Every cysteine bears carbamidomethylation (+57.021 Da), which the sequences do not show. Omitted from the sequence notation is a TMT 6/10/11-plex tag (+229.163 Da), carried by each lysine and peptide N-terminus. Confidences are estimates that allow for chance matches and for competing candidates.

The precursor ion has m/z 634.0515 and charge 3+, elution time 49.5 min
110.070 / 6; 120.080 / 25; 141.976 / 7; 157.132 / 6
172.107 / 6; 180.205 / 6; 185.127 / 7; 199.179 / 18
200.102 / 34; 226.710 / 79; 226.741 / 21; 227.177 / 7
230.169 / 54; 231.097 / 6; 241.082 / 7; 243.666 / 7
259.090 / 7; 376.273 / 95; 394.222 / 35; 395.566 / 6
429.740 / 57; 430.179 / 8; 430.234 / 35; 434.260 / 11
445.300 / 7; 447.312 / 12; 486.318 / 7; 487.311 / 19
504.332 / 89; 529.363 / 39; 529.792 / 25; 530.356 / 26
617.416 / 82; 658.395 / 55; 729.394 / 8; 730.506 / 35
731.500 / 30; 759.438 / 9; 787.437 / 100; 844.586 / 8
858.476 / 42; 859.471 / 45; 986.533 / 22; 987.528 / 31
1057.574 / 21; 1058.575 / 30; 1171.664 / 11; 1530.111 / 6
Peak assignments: y1 +K at 376.273, y2 +Q at 504.332, y3 +L at 617.416, y4 +I at 730.506, b4 at 658.395, b5 +E at 787.437, b6 +A at 858.476, b7 +Q at 986.533, b8 +A at 1057.574, y2-H2O at 486.318, y2-NH3 at 487.311, a5 at 759.438, internal AL-CO at 157.132, internal AQ-CO at 172.107, internal AL at 185.127, internal LI-CO at 199.179, internal AQ at 200.102, internal LI at 227.177, internal EE-CO at 231.097, internal EE-H2O at 241.082, internal EE at 259.090, tag ion at 230.169, y4 iso1 at 731.500, b6 iso1 at 859.471
Best match: SLVEEAQALILQK, confident
Mods: only the fixed ones
Theoretical neutral mass: 1899.1447 Da
Matched intensity: 61%
Bonds covered: 9 of 12
Measured neutral mass: 1899.133 Da
Order taken from the database: S1-E4

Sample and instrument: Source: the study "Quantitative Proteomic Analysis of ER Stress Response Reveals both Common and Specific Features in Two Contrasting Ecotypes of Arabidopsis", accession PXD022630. Source organism: Arabidopsis thaliana. Recorded for this sample: material: whole seedlings. Peptides were produced with trypsin as the protease. The instrument in this experiment was Q Exactive; ions were fragmented by HCD.